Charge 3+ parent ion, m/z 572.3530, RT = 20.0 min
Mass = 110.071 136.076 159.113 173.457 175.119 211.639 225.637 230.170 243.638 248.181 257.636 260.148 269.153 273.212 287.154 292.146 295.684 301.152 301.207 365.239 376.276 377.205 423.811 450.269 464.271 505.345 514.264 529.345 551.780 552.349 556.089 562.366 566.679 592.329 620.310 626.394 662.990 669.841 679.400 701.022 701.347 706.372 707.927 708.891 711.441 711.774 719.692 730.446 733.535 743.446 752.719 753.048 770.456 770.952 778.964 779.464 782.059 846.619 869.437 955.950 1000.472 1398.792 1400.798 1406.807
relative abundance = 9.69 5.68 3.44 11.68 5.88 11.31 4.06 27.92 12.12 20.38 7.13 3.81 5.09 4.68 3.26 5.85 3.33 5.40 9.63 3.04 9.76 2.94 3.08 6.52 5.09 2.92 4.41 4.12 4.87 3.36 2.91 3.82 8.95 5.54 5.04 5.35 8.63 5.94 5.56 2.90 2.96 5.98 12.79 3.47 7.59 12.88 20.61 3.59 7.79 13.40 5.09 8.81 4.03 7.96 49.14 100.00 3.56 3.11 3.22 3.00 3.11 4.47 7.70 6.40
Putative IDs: {"[TMT6plex]-AYQNYIK[TMT6plex]K[TMT6plex]": "99%"}
Mods: a TMT 6/10/11-plex tag on the N-terminus, a TMT 6/10/11-plex tag on K7 and a TMT 6/10/11-plex tag on K8; Theoretical neutral mass: 1714.0386 Da; Bond coverage: 7 of 7; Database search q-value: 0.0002; Taxon: Homo sapiens; Order not fixed by the main ion series: none
Explained peaks:
230.17,intact tag
707.93,y7²⁺
376.28,y1
301.21,b1
566.68,prec-NH3³⁺
733.54,y2
706.37,b4
136.08,Imm-Y
592.33,b3
626.39,y6²⁺
464.27,b2
273.21,a1
562.37,y5²⁺
869.44,b5
846.62,y3
423.81,y3²⁺
505.35,y4²⁺

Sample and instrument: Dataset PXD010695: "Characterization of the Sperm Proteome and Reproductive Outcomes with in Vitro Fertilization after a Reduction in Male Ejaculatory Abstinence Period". This sample is of Homo sapiens origin. Experimental condition: material: sperm from semen; clinical group: normal. Enzyme used for proteolysis: trypsin. Which instrument and fragmentation? Orbitrap Fusion and HCD.